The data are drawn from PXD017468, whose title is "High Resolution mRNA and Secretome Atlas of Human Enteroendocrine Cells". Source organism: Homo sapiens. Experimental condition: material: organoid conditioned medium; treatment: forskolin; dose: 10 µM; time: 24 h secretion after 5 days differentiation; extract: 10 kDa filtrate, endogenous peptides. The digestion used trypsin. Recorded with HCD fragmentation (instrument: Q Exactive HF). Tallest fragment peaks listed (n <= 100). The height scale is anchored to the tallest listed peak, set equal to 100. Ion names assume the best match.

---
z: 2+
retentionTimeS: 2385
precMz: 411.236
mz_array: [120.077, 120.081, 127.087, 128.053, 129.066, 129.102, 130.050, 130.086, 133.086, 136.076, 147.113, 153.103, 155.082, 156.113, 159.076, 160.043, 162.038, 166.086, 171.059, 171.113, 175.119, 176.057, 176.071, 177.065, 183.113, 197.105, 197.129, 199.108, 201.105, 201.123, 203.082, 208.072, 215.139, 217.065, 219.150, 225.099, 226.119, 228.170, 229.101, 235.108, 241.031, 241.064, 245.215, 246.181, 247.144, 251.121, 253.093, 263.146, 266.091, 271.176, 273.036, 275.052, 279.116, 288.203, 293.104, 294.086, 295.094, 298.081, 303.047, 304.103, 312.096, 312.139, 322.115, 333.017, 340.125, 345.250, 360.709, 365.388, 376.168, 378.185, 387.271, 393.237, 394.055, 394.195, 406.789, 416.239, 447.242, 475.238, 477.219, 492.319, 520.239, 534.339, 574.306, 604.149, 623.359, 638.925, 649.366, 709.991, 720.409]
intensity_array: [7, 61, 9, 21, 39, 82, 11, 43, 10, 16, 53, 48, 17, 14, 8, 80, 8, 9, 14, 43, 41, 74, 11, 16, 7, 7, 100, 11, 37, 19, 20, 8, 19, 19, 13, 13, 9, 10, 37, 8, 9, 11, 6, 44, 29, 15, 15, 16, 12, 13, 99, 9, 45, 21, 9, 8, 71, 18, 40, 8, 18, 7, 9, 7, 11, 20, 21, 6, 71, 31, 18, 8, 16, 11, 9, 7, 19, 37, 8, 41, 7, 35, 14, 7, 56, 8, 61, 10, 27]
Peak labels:
m/z 147.113: y1
m/z 246.181: y2
m/z 345.250: y3
m/z 492.319: y4
m/z 623.359: y5
m/z 720.409: y6
m/z 360.709: y6^2
m/z 199.108: b2
m/z 477.219: b4
m/z 129.102: y1-H2O
m/z 130.086: y1-NH3
m/z 228.170: y2-H2O
m/z 312.139: b3-H2O
m/z 171.113: a2
m/z 120.081: immonium F
What it could be: {"TPMFVVK": "high"}
Elemental formula: C39H64N8O9S | Backbone bonds with an ion: 6 of 6 | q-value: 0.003 | From protein: Elongation factor 2 (EEF2, P13639) | Neutral mass: 820.457 Da | Cleavage: one end was not made by the enzyme | Order not fixed by the main ion series: none